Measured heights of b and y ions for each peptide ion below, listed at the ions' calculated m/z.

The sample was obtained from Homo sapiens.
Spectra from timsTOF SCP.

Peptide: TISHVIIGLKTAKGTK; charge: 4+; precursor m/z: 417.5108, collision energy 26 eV
m/z=305.182 | rel_int=96 | label=y_3
m/z=367.232 | rel_int=81 | label=y_7 2+
m/z=411.248 | rel_int=70 | label=b_8 2+
m/z=433.277 | rel_int=31 | label=y_4
m/z=439.230 | rel_int=43 | label=b_4
m/z=504.314 | rel_int=63 | label=y_5
m/z=508.827 | rel_int=100 | label=y_10 2+
m/z=538.298 | rel_int=73 | label=b_5
m/z=565.369 | rel_int=59 | label=y_11 2+
m/z=605.362 | rel_int=83 | label=y_6
m/z=651.382 | rel_int=70 | label=b_6
m/z=733.457 | rel_int=73 | label=y_7
m/z=903.562 | rel_int=12 | label=y_9

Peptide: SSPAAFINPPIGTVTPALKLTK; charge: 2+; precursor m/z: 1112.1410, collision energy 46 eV
m/z=272.124 | rel_int=71 | label=b_3
m/z=343.161 | rel_int=83 | label=b_4
m/z=361.245 | rel_int=60 | label=y_3
m/z=414.198 | rel_int=83 | label=b_5
m/z=489.340 | rel_int=86 | label=y_4
m/z=561.267 | rel_int=64 | label=b_6
m/z=673.461 | rel_int=27 | label=y_6
m/z=674.351 | rel_int=77 | label=b_7
m/z=770.513 | rel_int=84 | label=y_7
m/z=788.394 | rel_int=100 | label=b_8
m/z=871.561 | rel_int=36 | label=y_8
m/z=885.446 | rel_int=40 | label=b_9
m/z=1128.699 | rel_int=59 | label=y_11
m/z=1435.888 | rel_int=14 | label=y_14

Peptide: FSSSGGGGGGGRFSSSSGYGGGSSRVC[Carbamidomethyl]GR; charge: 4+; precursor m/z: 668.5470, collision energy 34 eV
m/z=466.193 | rel_int=100 | label=b_5
m/z=491.239 | rel_int=38 | label=y_4
m/z=496.738 | rel_int=40 | label=y_10 2+
m/z=606.781 | rel_int=60 | label=y_12 2+
m/z=643.281 | rel_int=16 | label=b_15 2+
m/z=693.813 | rel_int=57 | label=y_14 2+
m/z=821.405 | rel_int=27 | label=y_7
m/z=854.379 | rel_int=45 | label=y_17 2+

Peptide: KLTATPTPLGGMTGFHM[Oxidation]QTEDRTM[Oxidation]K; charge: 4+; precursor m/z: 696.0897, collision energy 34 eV
m/z=242.186 | rel_int=13 | label=b_2
m/z=294.148 | rel_int=15 | label=y_2
m/z=306.689 | rel_int=15 | label=b_6 2+
m/z=343.234 | rel_int=12 | label=b_3
m/z=357.213 | rel_int=17 | label=b_7 2+
m/z=395.196 | rel_int=7 | label=y_3
m/z=405.740 | rel_int=17 | label=b_8 2+
m/z=414.271 | rel_int=14 | label=b_4
m/z=462.282 | rel_int=13 | label=b_9 2+
m/z=490.792 | rel_int=13 | label=b_10 2+
m/z=515.319 | rel_int=32 | label=b_5
m/z=519.303 | rel_int=10 | label=b_11 2+
m/z=551.297 | rel_int=12 | label=y_4
m/z=586.258 | rel_int=12 | label=y_9 2+
m/z=612.372 | rel_int=7 | label=b_6
m/z=654.787 | rel_int=14 | label=y_10 2+
m/z=666.324 | rel_int=7 | label=y_5
m/z=713.419 | rel_int=100 | label=b_7
m/z=728.321 | rel_int=13 | label=y_11 2+
m/z=737.392 | rel_int=7 | label=b_15 2+
m/z=756.832 | rel_int=10 | label=y_12 2+
m/z=795.367 | rel_int=10 | label=y_6
m/z=807.356 | rel_int=14 | label=y_13 2+
m/z=923.556 | rel_int=5 | label=b_9
m/z=929.898 | rel_int=22 | label=y_16 2+
m/z=980.578 | rel_int=9 | label=b_10
m/z=1024.473 | rel_int=9 | label=y_8
m/z=1034.966 | rel_int=21 | label=y_18 2+
m/z=1168.639 | rel_int=5 | label=b_12

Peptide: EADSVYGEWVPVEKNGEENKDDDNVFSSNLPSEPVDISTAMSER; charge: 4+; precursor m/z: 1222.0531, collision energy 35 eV
m/z=391.194 | rel_int=26 | label=y_3
m/z=403.146 | rel_int=25 | label=b_4
m/z=502.214 | rel_int=30 | label=b_5
m/z=522.234 | rel_int=29 | label=y_4
m/z=593.271 | rel_int=32 | label=y_5
m/z=603.295 | rel_int=100 | label=y_11 2+
m/z=665.278 | rel_int=29 | label=b_6
m/z=667.816 | rel_int=5 | label=y_12 2+
m/z=694.319 | rel_int=10 | label=y_6
m/z=759.859 | rel_int=46 | label=y_14 2+
m/z=781.351 | rel_int=35 | label=y_7
m/z=894.435 | rel_int=15 | label=y_8
m/z=1009.462 | rel_int=6 | label=y_9
m/z=1037.421 | rel_int=18 | label=b_9
m/z=1108.530 | rel_int=11 | label=y_10
m/z=1136.490 | rel_int=12 | label=b_10
m/z=1205.583 | rel_int=35 | label=y_11

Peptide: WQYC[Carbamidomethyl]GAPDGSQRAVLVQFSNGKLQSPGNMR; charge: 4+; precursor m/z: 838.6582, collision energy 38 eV
m/z=315.145 | rel_int=66 | label=b_2
m/z=478.208 | rel_int=19 | label=b_3
m/z=515.777 | rel_int=19 | label=y_9 2+
m/z=544.287 | rel_int=100 | label=y_10 2+
m/z=574.277 | rel_int=48 | label=y_5
m/z=638.239 | rel_int=16 | label=b_4
m/z=644.825 | rel_int=19 | label=y_12 2+
m/z=661.309 | rel_int=54 | label=y_6
m/z=718.359 | rel_int=65 | label=y_13 2+
m/z=788.852 | rel_int=23 | label=b_14 2+
m/z=789.367 | rel_int=24 | label=y_7
m/z=831.923 | rel_int=44 | label=y_15 2+
m/z=845.394 | rel_int=52 | label=b_15 2+
m/z=888.465 | rel_int=44 | label=y_16 2+
m/z=894.928 | rel_int=40 | label=b_16 2+
m/z=902.451 | rel_int=17 | label=y_8
m/z=1087.568 | rel_int=27 | label=y_10
m/z=1201.611 | rel_int=7 | label=y_11

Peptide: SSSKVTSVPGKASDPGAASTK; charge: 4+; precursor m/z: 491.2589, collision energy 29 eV
m/z=248.160 | rel_int=100 | label=y_2
m/z=335.193 | rel_int=64 | label=y_3
m/z=339.177 | rel_int=42 | label=b_7 2+
m/z=390.198 | rel_int=54 | label=b_4
m/z=406.230 | rel_int=64 | label=y_4
m/z=477.267 | rel_int=52 | label=y_5
m/z=489.267 | rel_int=53 | label=b_5
m/z=516.770 | rel_int=75 | label=y_11 2+
m/z=534.288 | rel_int=78 | label=y_6
m/z=545.280 | rel_int=81 | label=y_12 2+
m/z=590.314 | rel_int=9 | label=b_6
m/z=593.807 | rel_int=59 | label=y_13 2+
m/z=631.341 | rel_int=35 | label=y_7
m/z=643.341 | rel_int=42 | label=y_14 2+
m/z=677.346 | rel_int=79 | label=b_7
m/z=743.381 | rel_int=24 | label=b_16 2+
m/z=746.368 | rel_int=39 | label=y_8
m/z=776.415 | rel_int=64 | label=b_8
m/z=833.400 | rel_int=54 | label=y_9
m/z=904.437 | rel_int=65 | label=y_10

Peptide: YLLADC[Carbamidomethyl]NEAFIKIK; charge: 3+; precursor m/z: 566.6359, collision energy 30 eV
m/z=277.155 | rel_int=21 | label=b_2
m/z=388.292 | rel_int=63 | label=y_3
m/z=390.239 | rel_int=69 | label=b_3
m/z=461.276 | rel_int=72 | label=b_4
m/z=501.376 | rel_int=94 | label=y_4
m/z=619.316 | rel_int=100 | label=y_10 2+
m/z=648.444 | rel_int=36 | label=y_5
m/z=711.376 | rel_int=61 | label=y_12 2+
m/z=719.481 | rel_int=10 | label=y_6
m/z=767.919 | rel_int=32 | label=y_13 2+
m/z=848.524 | rel_int=43 | label=y_7
m/z=962.567 | rel_int=26 | label=y_8

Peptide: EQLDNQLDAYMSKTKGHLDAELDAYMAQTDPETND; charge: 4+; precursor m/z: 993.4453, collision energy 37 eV
m/z=258.108 | rel_int=69 | label=b_2
m/z=349.135 | rel_int=42 | label=y_3
m/z=371.193 | rel_int=48 | label=b_3
m/z=478.178 | rel_int=39 | label=y_4
m/z=486.219 | rel_int=38 | label=b_4
m/z=575.231 | rel_int=100 | label=y_5
m/z=600.262 | rel_int=28 | label=b_5
m/z=690.258 | rel_int=43 | label=y_6
m/z=728.321 | rel_int=31 | label=b_6
m/z=841.405 | rel_int=67 | label=b_7
m/z=919.364 | rel_int=8 | label=y_8
m/z=990.401 | rel_int=80 | label=y_9